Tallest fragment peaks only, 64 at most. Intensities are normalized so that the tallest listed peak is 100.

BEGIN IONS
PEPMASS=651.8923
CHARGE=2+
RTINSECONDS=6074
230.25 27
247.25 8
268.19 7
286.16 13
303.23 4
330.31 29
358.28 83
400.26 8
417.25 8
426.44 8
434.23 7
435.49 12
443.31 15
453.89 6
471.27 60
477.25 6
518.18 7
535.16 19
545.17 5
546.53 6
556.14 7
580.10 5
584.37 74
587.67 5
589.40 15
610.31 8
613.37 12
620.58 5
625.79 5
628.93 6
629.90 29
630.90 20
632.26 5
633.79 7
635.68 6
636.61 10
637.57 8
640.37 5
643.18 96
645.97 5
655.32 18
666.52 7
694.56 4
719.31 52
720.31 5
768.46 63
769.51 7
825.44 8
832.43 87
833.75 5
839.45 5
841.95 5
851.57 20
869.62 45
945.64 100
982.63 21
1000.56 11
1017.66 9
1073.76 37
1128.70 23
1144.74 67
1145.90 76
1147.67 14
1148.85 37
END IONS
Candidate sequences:
#1 [TMT6plex]-QILALTMQR (prob. 99%)
Modifications: a TMT 6/10/11-plex tag on the N-terminus; Calculated monoisotopic mass: 1301.7692 Da; Mass error: +0.6 ppm; Explained intensity: 62%; Backbone bonds with an ion: 8 of 8; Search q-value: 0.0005; Protein: ATP-dependent RNA helicase of the SFI superfamily (PAPYR_5363, A0ABQ8ULL2); Protein's organism: Paratrimastix pyriformis; Neutral mass: 1301.770 Da; Order not shown by the fragments: none
Peaks accounted for: y2 = 303.23; y3 = 434.23; y4 = 535.16; y4++ = 268.19; y6 = 719.31; y7 = 832.43; y8 = 945.64; b1 = 358.28; b2 = 471.27; b3 = 584.37; b4 = 655.32; b5 = 768.46; b6 = 869.62; b7 = 1000.56; b8 = 1128.70; y2-NH3 = 286.16; y4-NH3 = 518.18; b6-H2O = 851.57; b7-H2O = 982.63; a1 = 330.31; a2 = 443.31; prec-H2O++ = 643.18; y6 isotope = 720.31; b5 isotope = 769.51

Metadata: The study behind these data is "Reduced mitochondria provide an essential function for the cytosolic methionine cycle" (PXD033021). Organism of origin: Paratrimastix pyriformis. Sample details: material: cells; tmt channels: differential centrifugation subcellular fractions (LOPIT). Protease: trypsin. The measurements used Orbitrap Fusion as the mass spectrometer and CID for fragmentation. Expect fragment mass errors of up to 0.5 m/z.